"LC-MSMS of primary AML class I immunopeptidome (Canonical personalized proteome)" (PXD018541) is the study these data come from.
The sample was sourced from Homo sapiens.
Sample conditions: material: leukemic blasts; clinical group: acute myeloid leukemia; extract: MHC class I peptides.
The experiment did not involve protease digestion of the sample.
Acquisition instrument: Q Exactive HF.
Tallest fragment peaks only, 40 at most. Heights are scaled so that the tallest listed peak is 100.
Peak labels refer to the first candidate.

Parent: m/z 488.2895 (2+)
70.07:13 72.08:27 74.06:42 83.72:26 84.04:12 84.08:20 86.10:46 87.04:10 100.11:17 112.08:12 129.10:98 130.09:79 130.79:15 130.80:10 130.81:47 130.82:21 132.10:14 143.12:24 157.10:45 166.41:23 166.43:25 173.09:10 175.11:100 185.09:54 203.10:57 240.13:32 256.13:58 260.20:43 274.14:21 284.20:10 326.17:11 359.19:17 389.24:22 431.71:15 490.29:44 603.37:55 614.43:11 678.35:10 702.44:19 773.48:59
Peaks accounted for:
mz,ion
132.10,y1
260.20,y2
389.24,y3
490.29,y4
603.37,y5
702.44,y6
773.48,y7
203.10,b2
274.14,b3
185.09,b2-H2O
256.13,b3-H2O
74.06,a1
175.11,a2
173.09,int(TA)
284.20,int(AVL)
359.19,int(TEK)
72.08,imm(V)
84.04,imm(E-H2O)
84.08,imm(K-NH3)
86.10,imm(L/I)
Match: TTAVLTEKI
Reliability: 0.99
Modifications: none | Monoisotopic mass: 974.5648 Da | Bonds covered: 7 of 8 | Source protein: Proteasome subunit beta type-7 (PSMB7, Q99436) | Location: 251-259 | Organism: Homo sapiens